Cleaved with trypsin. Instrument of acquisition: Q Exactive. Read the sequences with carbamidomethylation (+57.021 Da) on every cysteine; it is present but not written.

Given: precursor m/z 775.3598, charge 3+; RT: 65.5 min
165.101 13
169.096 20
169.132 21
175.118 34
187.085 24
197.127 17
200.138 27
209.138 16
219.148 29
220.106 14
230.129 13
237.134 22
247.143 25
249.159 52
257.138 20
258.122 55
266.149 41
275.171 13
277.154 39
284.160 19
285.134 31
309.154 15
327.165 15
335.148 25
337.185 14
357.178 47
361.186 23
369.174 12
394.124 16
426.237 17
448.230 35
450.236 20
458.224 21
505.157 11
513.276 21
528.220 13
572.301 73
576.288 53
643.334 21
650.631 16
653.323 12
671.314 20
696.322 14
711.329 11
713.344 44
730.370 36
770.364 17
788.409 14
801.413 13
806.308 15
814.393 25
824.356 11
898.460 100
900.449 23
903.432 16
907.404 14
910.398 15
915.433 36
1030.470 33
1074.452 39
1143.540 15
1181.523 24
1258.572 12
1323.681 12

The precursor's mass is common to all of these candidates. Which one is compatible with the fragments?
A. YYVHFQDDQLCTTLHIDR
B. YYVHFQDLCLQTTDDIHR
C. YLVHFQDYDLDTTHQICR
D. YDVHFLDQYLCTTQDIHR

C: YLVHFQDYDLDTTHQICR. Matched b and y ions: 1 for A, 2 for B, 18 for C and 4 for D.

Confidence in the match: 99%
Fragment ions: {"y1": 175.118, "a2": 249.159, "b4++": 257.138, "b2": 277.154, "y2": 335.148, "y5++": 357.178, "internal-DYD": 394.124, "y3": 448.230, "y7++": 458.224, "b4": 513.276, "internal-HFQD": 528.220, "y4": 576.288, "y5-NH3": 696.322, "y11++": 711.329, "y5": 713.344, "b6": 788.409, "y6": 814.393, "y13-NH3++": 824.356, "b7": 903.432, "y7": 915.433, "y8": 1030.470, "y9": 1143.540, "b9": 1181.523, "y10": 1258.572}